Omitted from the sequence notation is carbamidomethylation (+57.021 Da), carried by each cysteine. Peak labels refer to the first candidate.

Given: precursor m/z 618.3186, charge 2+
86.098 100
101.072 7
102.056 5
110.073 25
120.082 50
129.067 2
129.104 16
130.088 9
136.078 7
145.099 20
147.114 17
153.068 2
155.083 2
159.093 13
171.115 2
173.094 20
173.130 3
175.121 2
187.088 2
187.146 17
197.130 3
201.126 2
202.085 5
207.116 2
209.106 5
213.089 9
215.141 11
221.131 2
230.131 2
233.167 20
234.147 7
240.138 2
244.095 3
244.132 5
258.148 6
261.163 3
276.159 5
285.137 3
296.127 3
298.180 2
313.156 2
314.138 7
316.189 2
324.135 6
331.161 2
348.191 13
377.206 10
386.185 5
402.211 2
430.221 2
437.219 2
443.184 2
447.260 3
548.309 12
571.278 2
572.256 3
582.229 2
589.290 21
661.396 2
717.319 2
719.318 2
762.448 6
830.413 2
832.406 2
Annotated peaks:
mz,ion
147.11,y1 +K
234.15,y2 +S
348.19,y3 +N
447.26,y4 +V
213.09,b2 +PN[+0.9840]
314.14,b3 +T
129.10,y1-18
130.09,y1-17
331.16,y3-17
296.13,b3-18
187.15,internal TL-28
197.13,internal TL-18
202.09,internal NS
215.14,internal TL
86.10,imm L/I
101.07,imm Q
120.08,imm F
Candidate: PN[+0.9840]TLQSFVNSK, probability 0.99
Molecular formula: C54H86N14O19; Theoretical neutral mass: 1234.6194 Da; Explained intensity: 52%; Precursor neutral mass: 1234.623 Da

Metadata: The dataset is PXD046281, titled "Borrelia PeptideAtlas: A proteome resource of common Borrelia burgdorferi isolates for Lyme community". Taxonomy: Borreliella burgdorferi. Conditions of this sample: strain: B31; time: stationary phase; method: Q Exactive.